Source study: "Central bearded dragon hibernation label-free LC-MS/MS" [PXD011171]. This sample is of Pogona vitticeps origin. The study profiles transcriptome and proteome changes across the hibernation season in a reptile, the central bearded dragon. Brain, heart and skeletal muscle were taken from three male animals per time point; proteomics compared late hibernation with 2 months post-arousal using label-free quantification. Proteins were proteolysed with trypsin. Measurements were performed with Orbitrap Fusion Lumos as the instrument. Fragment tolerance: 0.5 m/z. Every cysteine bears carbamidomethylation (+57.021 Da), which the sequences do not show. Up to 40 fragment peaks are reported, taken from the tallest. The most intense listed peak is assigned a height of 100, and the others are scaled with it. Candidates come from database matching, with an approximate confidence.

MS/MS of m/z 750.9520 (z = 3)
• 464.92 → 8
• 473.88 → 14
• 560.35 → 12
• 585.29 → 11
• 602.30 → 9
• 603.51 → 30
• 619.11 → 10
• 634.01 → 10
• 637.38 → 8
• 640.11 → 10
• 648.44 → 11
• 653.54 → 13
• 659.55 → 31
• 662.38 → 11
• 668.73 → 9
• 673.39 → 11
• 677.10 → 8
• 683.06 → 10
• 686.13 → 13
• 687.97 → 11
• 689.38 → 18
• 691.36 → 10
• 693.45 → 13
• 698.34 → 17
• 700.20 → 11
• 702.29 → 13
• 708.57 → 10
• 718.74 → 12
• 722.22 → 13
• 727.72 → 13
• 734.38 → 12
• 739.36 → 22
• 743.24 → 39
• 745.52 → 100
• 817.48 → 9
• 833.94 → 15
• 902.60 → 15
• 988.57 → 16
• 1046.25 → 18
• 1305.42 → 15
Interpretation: CDGDHDCADGSDEKECKPR
Probability correct: 99%
Elemental formula: C84H131N29O38S3; Error: -1.3 ppm; Explained intensity: 37%; Cleavages seen: 9 of 18; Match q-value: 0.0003; Protein match: Prolow-density lipoprotein receptor-related protein 1 isoform X1 (LRP1, A0A6J0SDP0); Organism: Pogona vitticeps; Observed mass: 2249.834 Da
Fragment matches: {"473.88": "y7++", "560.35": "y4", "585.29": "b5", "602.30": "y15+++", "603.51": "y10++", "653.54": "b12++ or y17-H2O+++", "659.55": "y17+++", "689.38": "y5", "700.20": "b6", "817.48": "y6", "833.94": "y14++", "902.60": "y15++", "988.57": "y17++", "1046.25": "b9 or y18++", "1305.42": "b12"}